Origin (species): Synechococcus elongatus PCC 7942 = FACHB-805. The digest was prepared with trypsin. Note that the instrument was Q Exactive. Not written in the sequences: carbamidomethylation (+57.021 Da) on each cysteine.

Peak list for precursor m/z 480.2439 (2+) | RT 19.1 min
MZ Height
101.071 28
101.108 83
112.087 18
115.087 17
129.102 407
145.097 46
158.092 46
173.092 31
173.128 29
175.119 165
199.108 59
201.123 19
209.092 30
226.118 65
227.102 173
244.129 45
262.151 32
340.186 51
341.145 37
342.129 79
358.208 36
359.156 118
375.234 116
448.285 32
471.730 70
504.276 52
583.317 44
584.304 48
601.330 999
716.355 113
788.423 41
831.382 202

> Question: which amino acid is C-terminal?
Arginine (R)

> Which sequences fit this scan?
- KDDPELSR (99%)

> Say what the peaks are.
a1 (101.108); imm. R-NH3 (112.087); y1-NH3 (158.092); internal LS-CO (173.128); y1 (175.119); internal LS (201.123); b2-H2O (226.118); b2-NH3 (227.102); b2 (244.129); y2 (262.151); internal PEL (340.186); b3-H2O (341.145); b3-NH3 (342.129); y3-NH3 (358.208); b3 (359.156); y3 (375.234); precursor-NH3++ (471.730); y4 (504.276); y5-H2O (583.317); y5-NH3 (584.304); y5 (601.330); y6 (716.355); y7 (831.382)

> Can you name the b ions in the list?
b2 and b3.

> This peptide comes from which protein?
Coenzyme Q-binding protein COQ10 START domain-containing protein (Synpcc7942_1511, Q31N28), residues 44 to 51.